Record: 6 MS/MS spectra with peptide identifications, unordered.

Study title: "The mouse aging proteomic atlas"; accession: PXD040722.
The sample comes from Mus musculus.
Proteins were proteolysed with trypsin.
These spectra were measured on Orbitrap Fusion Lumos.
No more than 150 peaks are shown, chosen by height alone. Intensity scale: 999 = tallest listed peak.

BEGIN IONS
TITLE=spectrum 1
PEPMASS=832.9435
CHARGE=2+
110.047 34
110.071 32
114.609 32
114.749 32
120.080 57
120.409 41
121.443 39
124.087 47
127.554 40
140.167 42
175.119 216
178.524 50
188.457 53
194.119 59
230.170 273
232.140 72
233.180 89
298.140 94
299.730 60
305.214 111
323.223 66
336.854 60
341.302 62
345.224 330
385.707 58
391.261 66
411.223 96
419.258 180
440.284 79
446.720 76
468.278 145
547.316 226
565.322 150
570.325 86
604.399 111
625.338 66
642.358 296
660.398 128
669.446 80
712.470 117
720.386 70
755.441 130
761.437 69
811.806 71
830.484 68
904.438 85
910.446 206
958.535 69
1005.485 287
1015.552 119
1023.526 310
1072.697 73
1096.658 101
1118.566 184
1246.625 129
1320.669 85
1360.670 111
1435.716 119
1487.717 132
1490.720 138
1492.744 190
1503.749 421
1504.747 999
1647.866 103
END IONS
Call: [+304.2071]-NQITC[+45.9877]LPAEIGR
Probability correct: 0.90
Other contenders: none close
Organism: Mus musculus | Observed mass: 1663.872 Da
Identified fragments:
175.119	y_1
232.140	y_2
298.140	internal PAE
305.214	whole tag
345.224	y_3
391.261	a_1
411.223	internal LPAE
419.258	b_1
547.316	b_2
642.358	y_6
660.398	b_3
755.441	y_7
904.438	y_8
910.446	b_5
1005.485	y_9
1023.526	b_6
1118.566	y_10
1246.625	y_11
1320.669	b_9

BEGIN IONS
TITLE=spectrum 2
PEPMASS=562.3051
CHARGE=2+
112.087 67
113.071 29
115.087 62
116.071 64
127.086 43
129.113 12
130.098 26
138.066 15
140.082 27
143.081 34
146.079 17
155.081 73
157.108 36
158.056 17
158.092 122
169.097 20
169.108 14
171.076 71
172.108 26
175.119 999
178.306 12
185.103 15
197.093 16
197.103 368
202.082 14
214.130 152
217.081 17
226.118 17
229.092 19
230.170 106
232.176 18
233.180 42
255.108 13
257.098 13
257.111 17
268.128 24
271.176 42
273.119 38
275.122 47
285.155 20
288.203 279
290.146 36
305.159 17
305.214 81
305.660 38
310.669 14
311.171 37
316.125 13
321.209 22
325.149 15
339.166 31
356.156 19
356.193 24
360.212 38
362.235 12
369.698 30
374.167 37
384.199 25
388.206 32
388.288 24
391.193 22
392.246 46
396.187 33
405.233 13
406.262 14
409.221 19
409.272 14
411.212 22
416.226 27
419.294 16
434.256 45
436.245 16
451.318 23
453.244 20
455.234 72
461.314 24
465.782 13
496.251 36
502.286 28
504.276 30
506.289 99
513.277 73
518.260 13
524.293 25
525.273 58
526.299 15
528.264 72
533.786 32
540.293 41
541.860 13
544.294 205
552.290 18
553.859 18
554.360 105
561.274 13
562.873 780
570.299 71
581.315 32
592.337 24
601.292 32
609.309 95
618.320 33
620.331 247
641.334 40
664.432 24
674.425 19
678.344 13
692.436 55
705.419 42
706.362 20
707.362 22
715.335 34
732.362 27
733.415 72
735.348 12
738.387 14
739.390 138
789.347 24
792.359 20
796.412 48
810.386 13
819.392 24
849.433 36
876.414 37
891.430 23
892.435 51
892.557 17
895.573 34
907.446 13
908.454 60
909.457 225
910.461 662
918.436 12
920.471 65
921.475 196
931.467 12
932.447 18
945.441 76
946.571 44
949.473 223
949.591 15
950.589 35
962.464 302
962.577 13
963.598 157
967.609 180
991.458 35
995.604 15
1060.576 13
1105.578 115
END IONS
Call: (+304.21)-SNNLTDR
Probability correct: 0.99
Other contenders: none close
Elemental formula: C39[13C]7H79N13[15N]2O17 | Organism: Mus musculus | Observed mass: 1122.596 Da
Identified fragments:
112.087	imm(R-17)
129.113	imm(R)
157.108	y_1-18
158.092	y_1-17
175.119	y_1
273.119	y_2-17
290.146	y_2
305.214	whole tag
374.167	y_3-17
391.193	y_3
392.246	b_1
504.276	y_4
506.289	b_2
592.337	a_3
601.292	y_5-17
618.320	y_5
620.331	b_3
705.419	a_4
715.335	y_6-17
732.362	y_6
733.415	b_4

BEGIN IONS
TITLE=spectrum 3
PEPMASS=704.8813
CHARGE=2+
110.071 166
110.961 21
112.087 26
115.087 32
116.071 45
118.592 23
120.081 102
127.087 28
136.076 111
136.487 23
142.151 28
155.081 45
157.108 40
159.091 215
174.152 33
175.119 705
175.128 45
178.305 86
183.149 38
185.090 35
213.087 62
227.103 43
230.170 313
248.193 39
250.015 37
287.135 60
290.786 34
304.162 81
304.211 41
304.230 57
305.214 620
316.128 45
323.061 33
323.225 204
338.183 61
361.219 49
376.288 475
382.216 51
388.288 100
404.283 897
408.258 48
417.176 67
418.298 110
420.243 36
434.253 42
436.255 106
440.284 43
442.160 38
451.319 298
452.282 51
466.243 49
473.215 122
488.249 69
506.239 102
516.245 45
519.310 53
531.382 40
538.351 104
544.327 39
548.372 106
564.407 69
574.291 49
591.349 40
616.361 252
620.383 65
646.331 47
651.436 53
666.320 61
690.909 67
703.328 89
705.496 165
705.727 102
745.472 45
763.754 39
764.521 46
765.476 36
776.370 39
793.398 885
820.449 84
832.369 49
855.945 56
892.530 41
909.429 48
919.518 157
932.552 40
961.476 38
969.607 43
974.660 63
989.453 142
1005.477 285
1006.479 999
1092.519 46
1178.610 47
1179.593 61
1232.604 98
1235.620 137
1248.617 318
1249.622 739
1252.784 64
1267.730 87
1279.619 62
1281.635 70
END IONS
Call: (+304.21)-VPDFGVWER
Probability correct: 0.99
Other contenders: none close
Elemental formula: C60[13C]7H98N14[15N]2O17 | Organism: Mus musculus | Observed mass: 1407.748 Da
Identified fragments:
112.087	imm(R-17)
120.081	imm(F)
157.108	y_1-18
159.091	imm(W)
175.119	y_1
287.135	y_2-17
304.162	y_2
305.214	whole tag
376.288	a_1
404.283	b_1
417.176	internal PDFG
473.215	y_3-17
516.245	internal PDFGV
616.361	b_3
646.331	y_5
776.370	y_6-17
793.398	y_6
820.449	b_5
919.518	b_6
1005.477	y_8

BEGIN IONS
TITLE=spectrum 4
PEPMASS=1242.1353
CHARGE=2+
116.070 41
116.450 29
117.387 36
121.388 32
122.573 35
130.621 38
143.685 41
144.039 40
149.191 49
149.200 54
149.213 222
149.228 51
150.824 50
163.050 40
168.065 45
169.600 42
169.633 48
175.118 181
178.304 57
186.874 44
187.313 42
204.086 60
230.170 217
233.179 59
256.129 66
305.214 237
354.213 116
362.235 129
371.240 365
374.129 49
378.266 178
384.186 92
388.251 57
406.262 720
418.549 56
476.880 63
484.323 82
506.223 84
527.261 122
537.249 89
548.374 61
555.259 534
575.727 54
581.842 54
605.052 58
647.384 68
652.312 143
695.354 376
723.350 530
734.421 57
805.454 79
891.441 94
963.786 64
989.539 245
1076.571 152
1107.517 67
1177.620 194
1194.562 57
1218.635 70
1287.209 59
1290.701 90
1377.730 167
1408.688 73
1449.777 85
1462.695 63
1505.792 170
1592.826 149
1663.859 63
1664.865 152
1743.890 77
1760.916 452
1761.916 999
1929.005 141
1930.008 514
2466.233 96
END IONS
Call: [+304.2071]-TC[+45.9877]PAPASGASLTSPSASYIPVR
Probability correct: 0.90
Other contenders: none close
Organism: Mus musculus | Observed mass: 2482.256 Da
Identified fragments:
175.118	y_1
256.129	internal PAS
305.214	whole tag
354.213	y_3-17
371.240	y_3
378.266	a_1
384.186	internal PASGA
406.262	b_1
484.323	y_4
506.223	internal PSASY
527.261	a_2
537.249	b_2-18
555.259	b_2
647.384	y_5
652.312	b_3
695.354	a_4
723.350	b_4
734.421	y_6
805.454	y_7
891.441	b_6
989.539	y_9
1076.571	y_10
1177.620	y_11
1290.701	y_12
1377.730	y_13
1505.792	y_15
1592.826	y_16
1663.859	y_17
1743.890	y_18-17
1760.916	y_18
1929.005	y_20

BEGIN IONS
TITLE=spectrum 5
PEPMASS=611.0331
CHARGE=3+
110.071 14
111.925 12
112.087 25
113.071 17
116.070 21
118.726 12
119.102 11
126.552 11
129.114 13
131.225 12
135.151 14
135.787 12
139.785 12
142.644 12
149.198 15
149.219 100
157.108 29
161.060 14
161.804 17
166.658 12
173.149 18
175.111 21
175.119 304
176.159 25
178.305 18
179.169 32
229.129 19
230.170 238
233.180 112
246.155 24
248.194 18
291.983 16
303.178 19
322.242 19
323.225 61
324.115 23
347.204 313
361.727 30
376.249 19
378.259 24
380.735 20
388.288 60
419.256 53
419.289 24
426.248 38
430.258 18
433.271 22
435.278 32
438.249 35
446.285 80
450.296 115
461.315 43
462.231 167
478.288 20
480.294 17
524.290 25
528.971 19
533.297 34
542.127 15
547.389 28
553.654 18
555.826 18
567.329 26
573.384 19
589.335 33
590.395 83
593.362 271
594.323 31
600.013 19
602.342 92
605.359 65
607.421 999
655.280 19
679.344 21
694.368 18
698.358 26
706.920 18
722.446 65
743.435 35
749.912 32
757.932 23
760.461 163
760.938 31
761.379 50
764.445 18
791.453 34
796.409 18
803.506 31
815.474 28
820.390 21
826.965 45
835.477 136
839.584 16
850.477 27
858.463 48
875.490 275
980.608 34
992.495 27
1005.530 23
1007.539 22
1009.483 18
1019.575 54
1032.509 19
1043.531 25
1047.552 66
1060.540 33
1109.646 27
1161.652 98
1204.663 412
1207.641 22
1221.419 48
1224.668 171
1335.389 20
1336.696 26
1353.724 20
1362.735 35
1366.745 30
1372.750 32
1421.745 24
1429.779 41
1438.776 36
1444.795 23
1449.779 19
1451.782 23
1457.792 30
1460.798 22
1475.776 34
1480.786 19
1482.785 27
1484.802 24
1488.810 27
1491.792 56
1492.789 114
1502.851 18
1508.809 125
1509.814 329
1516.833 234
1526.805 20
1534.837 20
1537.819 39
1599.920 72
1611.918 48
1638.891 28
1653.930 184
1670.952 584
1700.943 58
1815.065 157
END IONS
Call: (+304.21)-NK(+304.21)EEDK(+304.21)R
Probability correct: 0.85
Other contenders: (+304.21)-NEK(+304.21)EDK(+304.21)R, 0.15
Different peptides fit this precursor.
Elemental formula: C60[13C]21H138N16[15N]6O24 | Organism: Mus musculus | Observed mass: 1830.077 Da
Identified fragments (first sequence):
112.087	imm(R-17)
129.114	imm(R)
135.151	reporter ion
157.108	y_1-18
175.119	y_1
361.727	y_3^2+
419.256	b_1
426.248	y_4^2+
590.395	y_2-17
605.359	parent-17^3+
607.421	y_2
706.920	y_6^2+
722.446	y_3
980.608	b_3
1109.646	b_4
1207.641	b_5-17
1224.668	b_5

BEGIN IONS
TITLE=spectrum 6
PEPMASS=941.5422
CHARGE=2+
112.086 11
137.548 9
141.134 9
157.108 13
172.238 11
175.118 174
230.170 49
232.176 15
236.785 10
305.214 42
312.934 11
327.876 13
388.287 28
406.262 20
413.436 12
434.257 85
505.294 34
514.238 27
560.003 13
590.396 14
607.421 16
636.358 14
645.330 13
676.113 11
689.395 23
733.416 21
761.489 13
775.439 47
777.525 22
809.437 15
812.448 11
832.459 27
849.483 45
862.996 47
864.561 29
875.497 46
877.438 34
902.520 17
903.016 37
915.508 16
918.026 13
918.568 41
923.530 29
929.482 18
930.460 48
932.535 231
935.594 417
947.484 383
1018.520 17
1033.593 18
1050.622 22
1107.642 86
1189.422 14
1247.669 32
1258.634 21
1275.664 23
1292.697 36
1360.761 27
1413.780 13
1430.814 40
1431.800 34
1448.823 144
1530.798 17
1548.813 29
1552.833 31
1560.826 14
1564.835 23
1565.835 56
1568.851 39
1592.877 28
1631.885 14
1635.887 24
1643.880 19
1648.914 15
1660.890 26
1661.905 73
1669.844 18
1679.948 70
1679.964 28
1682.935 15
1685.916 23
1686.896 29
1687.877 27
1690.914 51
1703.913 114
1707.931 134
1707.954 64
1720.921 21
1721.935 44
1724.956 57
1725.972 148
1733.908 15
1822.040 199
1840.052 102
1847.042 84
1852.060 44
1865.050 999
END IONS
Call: (+304.21)-EAGGRGDASGLK(+304.21)R
Probability correct: 0.99
Other contenders: none close
Elemental formula: C66[13C]14H138N22[15N]4O25 | Observed mass: 1881.070 Da
Identified fragments:
112.086	imm(R-17)
157.108	y_1-18
175.118	y_1
305.214	whole tag
406.262	a_1
434.257	b_1
505.294	b_2
590.396	y_2-17
607.421	y_2
689.395	y_11^2+
775.439	b_5
777.525	y_4
832.459	b_6
864.561	y_5
918.568	y_6-17
929.482	b_7-18
930.460	b_7-17
932.535	parent-18^2+
935.594	y_6
947.484	b_7
1018.520	b_8
1033.593	y_7-17
1050.622	y_7
1107.642	y_8
1247.669	a_11
1258.634	b_11-17
1275.664	b_11
1360.761	y_11-17
1430.814	y_12-18
1431.800	y_12-17
1448.823	y_12
1679.964	a_12
1707.954	b_12